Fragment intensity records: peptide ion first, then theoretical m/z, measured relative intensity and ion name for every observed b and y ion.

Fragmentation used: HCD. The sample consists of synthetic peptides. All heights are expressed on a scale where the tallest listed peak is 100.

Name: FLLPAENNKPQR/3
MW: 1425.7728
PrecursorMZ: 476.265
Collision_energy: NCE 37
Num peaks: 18
175.119 23 y1+
200.619 1 y3++
261.160 67 b2+
303.178 6 y2+
321.688 2 y5++
374.244 1 b3+
378.709 8 y6++
400.230 100 y3+
443.230 14 y7++
478.749 37 y8++
527.275 94 y9++
528.325 18 y4+
583.817 7 y10++
642.368 19 y5+
756.411 37 y6+
885.454 37 y7+
956.491 47 y8+
1053.544 13 y9+

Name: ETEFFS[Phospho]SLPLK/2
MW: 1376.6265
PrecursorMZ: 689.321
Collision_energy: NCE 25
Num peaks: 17
147.113 19 y1+
231.098 16 b2+
260.197 6 y2+
357.250 100 y3+
360.140 15 b3+
436.220 3 y7++
470.334 8 y4+
507.209 6 b4+
509.754 28 y8++
557.366 9 y5+
574.275 11 y9++
624.799 7 y10++
724.364 56 y6+
871.432 52 y7+
1018.501 47 y8+
1021.391 6 b8+
1147.543 17 y9+

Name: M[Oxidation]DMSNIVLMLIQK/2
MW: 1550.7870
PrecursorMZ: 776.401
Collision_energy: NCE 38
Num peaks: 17
147.113 39 y1+
263.070 53 b2+
275.171 99 y2+
388.255 100 y3+
394.110 67 b3+
481.142 13 b4+
501.340 70 y4+
595.185 18 b5+
632.380 61 y5+
708.269 18 b6+
745.464 73 y6+
807.338 11 b7+
844.532 77 y7+
920.422 9 b8+
957.617 23 y8+
1071.659 9 y9+
1158.692 14 y10+

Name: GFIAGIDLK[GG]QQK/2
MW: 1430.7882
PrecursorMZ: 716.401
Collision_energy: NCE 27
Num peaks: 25
147.113 7 y1+
205.097 24 b2+
275.171 5 y2+
318.181 64 b3+
389.218 15 b4+
403.230 11 y3+
446.240 16 b5+
493.785 2 y7++
522.296 9 y8++
557.814 30 y9++
559.324 7 b6+
614.356 25 y10++
645.368 18 y4+
674.351 3 b7+
687.891 5 y11++
758.452 17 y5+
787.435 2 b8+
873.479 57 y6+
986.563 21 y7+
1029.573 7 b9+
1043.584 100 y8+
1114.621 80 y9+
1157.631 3 b10+
1227.706 6 y10+
1285.690 3 b11+

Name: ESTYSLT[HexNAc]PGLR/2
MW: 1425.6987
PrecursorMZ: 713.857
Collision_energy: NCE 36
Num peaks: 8
175.119 39 y1+
217.082 7 b2+
318.130 9 b3+
442.277 100 y4+
746.404 26 y5+
859.488 8 y6+
946.520 56 y7+
1109.584 28 y8+

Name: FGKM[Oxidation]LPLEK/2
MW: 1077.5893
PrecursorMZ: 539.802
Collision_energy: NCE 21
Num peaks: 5
437.757 100 y7++
466.268 50 y8++
486.292 50 y4+
746.412 50 y6+
932.491 50 b8+

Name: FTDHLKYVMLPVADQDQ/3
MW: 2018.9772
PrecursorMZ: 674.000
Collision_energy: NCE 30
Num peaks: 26
147.076 100 y1+
249.123 3 b2+
262.103 62 y2+
390.162 5 y3+
453.229 2 b7++
501.209 9 b4+
502.764 6 b8++
505.189 4 y4+
568.284 13 b9++
576.226 4 y5+
614.293 20 b5+
624.826 29 b10++
673.352 26 b11++
722.886 20 b12++
742.388 7 b6+
758.405 11 b13++
772.347 12 y7+
815.919 11 b14++
879.948 3 b15++
905.452 6 b7+
937.461 4 b16++
1004.520 11 b8+
1135.560 13 b9+
1248.645 39 b10+
1444.766 3 b12+
1630.830 1 b14+

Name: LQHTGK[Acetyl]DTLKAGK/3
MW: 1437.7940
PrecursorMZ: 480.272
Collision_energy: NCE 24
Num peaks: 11
242.150 6 b2+
309.203 2 y6++
379.209 2 b3+
403.266 1 y4+
411.709 1 b7++
480.280 100 y9++
530.803 6 y10++
599.333 27 y11++
646.852 1 b12++
663.362 1 y12++
732.425 1 y7+

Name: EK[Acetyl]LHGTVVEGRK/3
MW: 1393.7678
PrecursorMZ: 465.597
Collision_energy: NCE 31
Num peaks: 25
180.621 2 y3++
245.143 3 y4++
294.677 16 y5++
300.155 5 b2+
304.164 1 b5++
344.211 3 y6++
354.687 4 b6++
360.235 37 y3+
404.222 1 b7++
413.239 2 b3+
423.246 5 y8++
489.278 100 y4+
491.775 24 y9++
548.317 14 y10++
550.298 2 b4+
588.346 68 y5+
607.320 3 b5+
624.838 3 b11++
633.370 6 y11++
687.415 12 y6+
708.367 11 b6+
788.462 4 y7+
807.436 9 b7+
845.484 15 y8+
906.504 2 b8+

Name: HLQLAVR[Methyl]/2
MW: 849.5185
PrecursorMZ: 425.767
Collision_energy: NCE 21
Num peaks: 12
189.135 8 y1+
251.150 70 b2+
288.203 1 y2+
357.237 4 y6++
359.240 6 y3+
379.209 7 b3+
472.324 19 y4+
492.293 4 b4+
563.330 2 b5+
600.383 100 y5+
662.398 2 b6+
713.467 43 y6+

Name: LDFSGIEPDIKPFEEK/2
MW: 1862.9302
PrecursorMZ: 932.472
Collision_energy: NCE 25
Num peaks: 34
147.113 6 y1+
229.118 6 b2+
276.155 15 y2+
376.187 8 b3+
405.198 3 y3+
463.219 6 b4+
520.240 21 b5+
551.793 3 y9++
616.314 6 y10++
633.324 27 b6+
649.319 52 y5+
672.856 2 y11++
701.367 14 y12++
744.883 21 y13++
762.367 38 b7+
777.414 21 y6+
818.417 51 y14++
859.420 5 b8+
875.930 8 y15++
890.498 36 y7+
974.447 15 b9+
1005.525 3 y8+
1087.531 12 b10+
1102.578 100 y9+
1215.626 7 b11+
1231.620 50 y10+
1312.678 1 b12+
1344.705 8 y11+
1401.726 12 y12+
1459.747 3 b13+
1488.758 7 y13+
1588.789 7 b14+
1635.826 2 y14+
1717.832 3 b15+

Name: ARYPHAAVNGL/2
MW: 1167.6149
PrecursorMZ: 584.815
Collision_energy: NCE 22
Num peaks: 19
132.102 9 y1+
228.146 6 b2+
303.166 37 y3+
348.682 9 b6++
384.201 27 b7++
391.209 7 b3+
402.235 13 y4+
433.735 35 b8++
473.272 8 y5+
488.262 6 b4+
490.757 100 b9++
519.267 90 b10++
544.309 14 y6+
625.320 27 b5+
696.358 20 b6+
767.395 27 b7+
778.421 7 y8+
866.463 56 b8+
941.484 12 y9+

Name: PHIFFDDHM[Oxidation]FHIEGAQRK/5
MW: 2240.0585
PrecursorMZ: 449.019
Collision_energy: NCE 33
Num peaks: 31
147.113 4 y1+
216.140 1 y3++
235.119 100 b2+
280.169 8 y5++
303.214 4 y2+
313.510 3 y8+++
344.690 5 y6++
348.203 21 b3+
401.233 11 y7++
431.272 3 y3+
457.231 3 y11+++
469.762 7 y8++
495.271 10 b4+
495.574 3 y12+++
502.310 5 y4+
505.230 6 b8++
533.916 4 y13+++
543.296 7 y9++
559.331 47 y5+
582.939 1 y14+++
616.814 1 y10++
631.962 1 y15+++
685.343 4 y11++
688.374 55 y6+
742.857 1 y12++
757.367 1 b6+
800.370 3 y13++
801.458 15 y7+
872.394 1 b7+
938.517 5 y8+
1085.585 3 y9+

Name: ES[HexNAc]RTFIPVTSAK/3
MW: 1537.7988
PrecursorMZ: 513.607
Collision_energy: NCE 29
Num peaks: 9
147.113 33 y1+
218.150 25 y2+
301.679 26 y6++
305.182 28 y3+
406.230 37 y4+
505.298 11 y5+
602.351 100 y6+
824.378 10 b5+
937.463 12 b6+